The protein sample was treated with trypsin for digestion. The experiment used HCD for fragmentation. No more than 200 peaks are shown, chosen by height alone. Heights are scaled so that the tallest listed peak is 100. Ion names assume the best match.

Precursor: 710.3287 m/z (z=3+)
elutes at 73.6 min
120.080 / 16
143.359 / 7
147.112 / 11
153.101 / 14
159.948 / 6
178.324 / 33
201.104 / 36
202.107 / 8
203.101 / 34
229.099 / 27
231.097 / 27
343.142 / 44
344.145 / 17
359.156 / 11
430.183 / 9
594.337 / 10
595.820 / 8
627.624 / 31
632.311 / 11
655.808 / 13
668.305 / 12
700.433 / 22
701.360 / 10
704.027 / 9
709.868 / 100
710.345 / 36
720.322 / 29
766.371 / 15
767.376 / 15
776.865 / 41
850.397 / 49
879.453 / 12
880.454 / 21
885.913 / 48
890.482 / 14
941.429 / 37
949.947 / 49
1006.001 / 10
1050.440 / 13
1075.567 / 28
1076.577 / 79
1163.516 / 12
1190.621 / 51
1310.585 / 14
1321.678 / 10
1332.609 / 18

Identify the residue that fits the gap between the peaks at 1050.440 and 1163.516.
The spacing of 113.076 matches leucine or isoleucine (L/I), whose residue mass is 113.084.

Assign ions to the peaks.
y1+ +K	147.112
y8+	1050.440
y9+ +L	1163.516
y10+ +F	1310.585
y10++	655.808
y11++ +E	720.322
y12++ +L	776.865
y13++ +F	850.397
y14++ +A	885.913
y15++ +Q	949.947
b2+ +TE	231.097
b3+ +Q	359.156
y15-NH3++	941.429
a2+	203.101
imm. F	120.080

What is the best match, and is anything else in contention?
TEQAFLEFLNEHC(+125.05)GTHK (99%)

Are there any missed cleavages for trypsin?
Zero missed sites.

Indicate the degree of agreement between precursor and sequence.
The calculated m/z comes out at 710.3301, for an error of -1.9 ppm.